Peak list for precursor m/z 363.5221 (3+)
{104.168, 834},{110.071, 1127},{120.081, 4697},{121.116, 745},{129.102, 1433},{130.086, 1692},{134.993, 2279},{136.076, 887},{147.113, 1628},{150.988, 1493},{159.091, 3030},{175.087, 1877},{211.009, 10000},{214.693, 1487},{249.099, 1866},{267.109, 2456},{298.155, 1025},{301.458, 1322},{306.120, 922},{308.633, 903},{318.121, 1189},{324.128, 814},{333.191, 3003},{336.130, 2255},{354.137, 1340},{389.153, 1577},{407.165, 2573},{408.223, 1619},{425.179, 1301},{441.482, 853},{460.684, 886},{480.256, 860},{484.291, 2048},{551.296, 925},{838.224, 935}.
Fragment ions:
| m/z | ion |
|---|---|
| 147.113 | y1 +K |
| 333.191 | y2 +W |
| 480.256 | y3 +F |
| 551.296 | y4 +A |
| 267.109 | b2 +EH |
| 354.137 | b3 +S |
| 425.179 | b4 +A |
| 129.102 | y1-H2O |
| 130.086 | y1-NH3 |
| 249.099 | b2-H2O |
| 336.130 | b3-H2O |
| 407.165 | b4-H2O |
| 110.071 | H immonium |
| 120.081 | F immonium |
| 159.091 | W immonium |
Peptide candidates:
* EHSALAFWK (confidence 0.99)
Modified residues: none
Elemental formula: C52H73N13O13
Mass error: -0.6 ppm
Cleavages seen: 7 of 8
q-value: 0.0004
Order not shown by the fragments: E1-H2

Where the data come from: The sample analysed here came from Sus scrofa domesticus. Protease for the digest: trypsin. Tandem mass spectra were obtained on Q Exactive HF by means of HCD fragmentation.